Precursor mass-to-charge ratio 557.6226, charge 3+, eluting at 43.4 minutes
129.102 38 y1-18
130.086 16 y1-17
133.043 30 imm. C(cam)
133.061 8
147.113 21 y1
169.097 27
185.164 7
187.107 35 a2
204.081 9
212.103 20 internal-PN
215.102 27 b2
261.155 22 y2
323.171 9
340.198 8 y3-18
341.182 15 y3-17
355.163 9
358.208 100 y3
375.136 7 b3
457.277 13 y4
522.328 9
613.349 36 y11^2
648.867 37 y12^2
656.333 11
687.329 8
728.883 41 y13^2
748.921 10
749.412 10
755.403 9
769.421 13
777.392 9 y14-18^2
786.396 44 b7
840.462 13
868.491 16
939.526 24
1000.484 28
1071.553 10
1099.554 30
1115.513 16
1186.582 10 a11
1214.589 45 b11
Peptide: VDC[Carbamidomethyl]AIARPTTEVPNK
Posterior probability: 99%
Modifications: carbamidomethylation on C3
Theoretical neutral mass: 1669.8458 Da
Explained intensity: 68%
Taxon: Trichoplusia ni
Neutral mass: 1669.846 Da
Residues whose order the peaks leave open: V1-D2, I5-R7, P8-E11

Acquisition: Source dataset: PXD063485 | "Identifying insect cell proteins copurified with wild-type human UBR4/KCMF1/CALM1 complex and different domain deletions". The sample was sourced from Trichoplusia ni. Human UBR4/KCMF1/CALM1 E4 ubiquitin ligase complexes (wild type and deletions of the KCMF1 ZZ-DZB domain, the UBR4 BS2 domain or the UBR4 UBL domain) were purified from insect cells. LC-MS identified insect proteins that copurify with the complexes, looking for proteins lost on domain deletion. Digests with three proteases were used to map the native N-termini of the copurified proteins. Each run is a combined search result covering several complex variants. Sample details: strain: High Five cells; material: purified recombinant human UBR4/KCMF1/CALM1 complex with copurified insect proteins; extract: HisTrap affinity and size-exclusion purification. Enzyme used for proteolysis: trypsin. Instrument: Orbitrap Exploris 480; fragmentation: HCD.